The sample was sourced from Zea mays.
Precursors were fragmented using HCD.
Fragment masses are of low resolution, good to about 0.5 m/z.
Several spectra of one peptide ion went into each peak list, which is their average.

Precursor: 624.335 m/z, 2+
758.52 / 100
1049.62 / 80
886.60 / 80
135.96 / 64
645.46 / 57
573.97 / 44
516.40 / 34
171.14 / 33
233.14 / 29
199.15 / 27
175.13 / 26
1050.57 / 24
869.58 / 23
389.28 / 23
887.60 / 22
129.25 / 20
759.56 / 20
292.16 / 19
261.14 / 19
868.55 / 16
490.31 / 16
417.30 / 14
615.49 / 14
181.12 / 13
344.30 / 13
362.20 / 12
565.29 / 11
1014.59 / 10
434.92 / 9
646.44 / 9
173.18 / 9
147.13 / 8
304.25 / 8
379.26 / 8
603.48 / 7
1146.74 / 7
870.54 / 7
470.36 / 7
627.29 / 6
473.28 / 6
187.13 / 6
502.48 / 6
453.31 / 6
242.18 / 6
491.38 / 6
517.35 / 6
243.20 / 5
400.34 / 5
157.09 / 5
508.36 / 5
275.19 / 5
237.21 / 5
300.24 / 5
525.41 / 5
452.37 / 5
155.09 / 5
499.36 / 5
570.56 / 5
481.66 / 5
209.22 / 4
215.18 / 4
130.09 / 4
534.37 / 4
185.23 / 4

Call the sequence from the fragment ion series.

Taking the precursor at m/z 624.335 with its charge of 2+, we get a neutral mass of 1246.655 Da.

The y series is read from the C-terminus and starts from water plus a proton (19.018):
y1 175.13: +156.11 = R
y2 304.25: +129.12 = E
y3 417.30: +113.05 = L/I
y4 516.40: +99.10 = V
y5 645.46: +129.06 = E
y6 758.52: +113.06 = L/I
y7 886.60: +128.08 = K/Q
y8 1049.62: +163.02 = Y
y9 1146.74: +97.12 = P
From the end of the y ladder to the whole peptide (MH+): 100.92 = T

Series: b; read from: N-terminus; start: a proton (1.007):
b2 199.15: +198.14 = a mass that would fit P + T, or V + V
b3 362.20: +163.05 = Y
b4 490.31: +128.11 = K/Q
b5 603.48: +113.17 = L/I

The matched sequence, TPYQLEVLER, has a theoretical mass of 1246.656 Da. Note that the steps do not separate L from I or K from Q.

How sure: very high
Explained peaks: 135.96 imm(Y), 157.09 y1-H2O, 171.14 a2, 175.13 y1, 181.12 b2-H2O, 199.15 b2, 304.25 y2, 344.30 b3-H2O, 362.20 b3, 400.34 y3-NH3, 417.30 y3, 434.92 y7-H2O^2, 473.28 b4-NH3, 490.31 b4, 491.38 b4+i, 499.36 y4-NH3, 516.40 y4, 517.35 y4+i, 525.41 y8^2, 573.97 y9^2, 603.48 b5, 615.49 prec-H2O^2, 645.46 y5, 646.44 y5+i, 758.52 y6, 759.56 y6+i, 868.55 y7-H2O, 869.58 y7-NH3, 870.54 y7-NH3+i, 886.60 y7, 887.60 y7+i, 1049.62 y8, 1050.57 y8+i, 1146.74 y9